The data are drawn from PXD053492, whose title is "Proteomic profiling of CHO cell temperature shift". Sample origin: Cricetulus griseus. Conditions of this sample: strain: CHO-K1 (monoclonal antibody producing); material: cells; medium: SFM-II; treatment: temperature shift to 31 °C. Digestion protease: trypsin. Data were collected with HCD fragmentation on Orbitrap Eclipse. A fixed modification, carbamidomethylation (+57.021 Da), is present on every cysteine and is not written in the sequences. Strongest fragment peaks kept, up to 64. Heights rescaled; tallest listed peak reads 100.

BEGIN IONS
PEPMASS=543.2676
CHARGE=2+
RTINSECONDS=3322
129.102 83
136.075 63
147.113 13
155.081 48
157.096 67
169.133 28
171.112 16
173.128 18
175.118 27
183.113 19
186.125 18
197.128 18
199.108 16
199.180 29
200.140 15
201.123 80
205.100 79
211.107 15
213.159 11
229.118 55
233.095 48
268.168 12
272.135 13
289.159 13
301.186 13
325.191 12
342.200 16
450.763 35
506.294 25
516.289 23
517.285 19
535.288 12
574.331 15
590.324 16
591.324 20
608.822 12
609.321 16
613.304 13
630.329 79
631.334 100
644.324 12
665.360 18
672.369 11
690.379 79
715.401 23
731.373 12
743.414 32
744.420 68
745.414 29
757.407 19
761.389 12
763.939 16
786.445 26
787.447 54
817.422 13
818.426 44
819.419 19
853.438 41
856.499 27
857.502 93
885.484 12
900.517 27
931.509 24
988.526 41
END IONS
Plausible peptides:
1) TMYPSPVYK | confident, 99%
Mods: none; Monoisotopic mass: 1084.5263 Da; Precursor error: -5.2 ppm; Explained intensity: 22%; Bonds covered: 4 of 8; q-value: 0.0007; Protein: Elongator complex protein 1 (Elp1, G3H9F5); Residues: 795-803; Order not shown by the fragments: T1-M2, P4-S5, P6-Y8
Annotated peaks: [(147.113, "y_1"), (506.294, "y_4"), (690.379, "y_6"), (853.438, "y_7"), (233.095, "b_2"), (129.102, "y_1-H2O"), (672.369, "y_6-H2O"), (205.100, "a_2"), (136.075, "imm Y")]